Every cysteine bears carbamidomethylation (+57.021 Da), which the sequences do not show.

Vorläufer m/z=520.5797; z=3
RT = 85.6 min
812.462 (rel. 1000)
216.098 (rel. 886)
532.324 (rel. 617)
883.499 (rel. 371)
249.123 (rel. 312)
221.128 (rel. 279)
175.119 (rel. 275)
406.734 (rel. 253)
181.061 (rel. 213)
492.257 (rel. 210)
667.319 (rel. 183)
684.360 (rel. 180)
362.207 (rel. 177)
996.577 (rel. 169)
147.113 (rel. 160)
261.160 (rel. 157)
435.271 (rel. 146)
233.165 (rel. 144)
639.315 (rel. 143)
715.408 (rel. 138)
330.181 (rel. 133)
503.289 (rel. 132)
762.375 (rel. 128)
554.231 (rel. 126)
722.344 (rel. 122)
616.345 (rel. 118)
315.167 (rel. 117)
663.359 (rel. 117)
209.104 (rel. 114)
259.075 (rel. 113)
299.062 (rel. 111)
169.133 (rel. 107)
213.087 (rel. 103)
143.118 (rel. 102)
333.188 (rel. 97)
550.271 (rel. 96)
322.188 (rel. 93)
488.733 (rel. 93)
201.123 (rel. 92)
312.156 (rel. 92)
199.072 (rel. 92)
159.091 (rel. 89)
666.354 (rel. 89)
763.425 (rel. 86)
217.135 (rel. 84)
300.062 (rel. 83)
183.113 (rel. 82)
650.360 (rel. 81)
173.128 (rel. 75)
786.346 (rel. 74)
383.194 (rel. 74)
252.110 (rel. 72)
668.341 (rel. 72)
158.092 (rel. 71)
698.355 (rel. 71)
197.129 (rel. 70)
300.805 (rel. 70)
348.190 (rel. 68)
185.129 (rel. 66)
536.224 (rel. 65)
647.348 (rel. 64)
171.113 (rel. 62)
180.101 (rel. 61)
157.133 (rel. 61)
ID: TNHSNIMDDPFIR
Chance of being right: 0.99
Lower-ranked matches: n/a
Modifications: none
Molecular formula: C66H102N20O22S
Intensity explained: 28%
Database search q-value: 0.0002
Protein: COP9 signalosome complex subunit 2 (Cops2, P61203)
Organism: Rattus norvegicus
Observed mass: 1558.717 Da
Residues the ladder does not order: T1-N2, H3-N5, F11-I12
Interpreted peaks:
812.462 (rel. 1000) (none)
216.098 (rel. 886) (b2)
532.324 (rel. 617) (y4)
883.499 (rel. 371) (none)
249.123 (rel. 312) (none)
221.128 (rel. 279) (none)
175.119 (rel. 275) (y1)
406.734 (rel. 253) (none)
181.061 (rel. 213) (none)
492.257 (rel. 210) (none)
667.319 (rel. 183) (b6)
684.360 (rel. 180) (none)
362.207 (rel. 177) (none)
996.577 (rel. 169) (none)
147.113 (rel. 160) (none)
261.160 (rel. 157) (none)
435.271 (rel. 146) (y3)
233.165 (rel. 144) (none)
639.315 (rel. 143) (none)
715.408 (rel. 138) (none)
330.181 (rel. 133) (none)
503.289 (rel. 132) (none)
762.375 (rel. 128) (y6)
554.231 (rel. 126) (b5)
722.344 (rel. 122) (none)
616.345 (rel. 118) (none)
315.167 (rel. 117) (internal SNI)
663.359 (rel. 117) (none)
209.104 (rel. 114) (none)
259.075 (rel. 113) (none)
299.062 (rel. 111) (none)
169.133 (rel. 107) (none)
213.087 (rel. 103) (none)
143.118 (rel. 102) (none)
333.188 (rel. 97) (none)
550.271 (rel. 96) (none)
322.188 (rel. 93) (none)
488.733 (rel. 93) (none)
201.123 (rel. 92) (none)
312.156 (rel. 92) (none)
199.072 (rel. 92) (b2-NH3)
159.091 (rel. 89) (none)
666.354 (rel. 89) (none)
763.425 (rel. 86) (none)
217.135 (rel. 84) (none)
300.062 (rel. 83) (none)
183.113 (rel. 82) (none)
650.360 (rel. 81) (none)
173.128 (rel. 75) (none)
786.346 (rel. 74) (none)
383.194 (rel. 74) (none)
252.110 (rel. 72) (none)
668.341 (rel. 72) (none)
158.092 (rel. 71) (y1-NH3)
698.355 (rel. 71) (none)
197.129 (rel. 70) (none)
300.805 (rel. 70) (none)
348.190 (rel. 68) (none)
185.129 (rel. 66) (none)
536.224 (rel. 65) (b5-H2O)
647.348 (rel. 64) (y5)
171.113 (rel. 62) (none)
180.101 (rel. 61) (none)
157.133 (rel. 61) (none)

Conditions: Taxonomy: Rattus norvegicus. The proteins had been digested by trypsin. The measurements used Q Exactive as the mass spectrometer and HCD for fragmentation.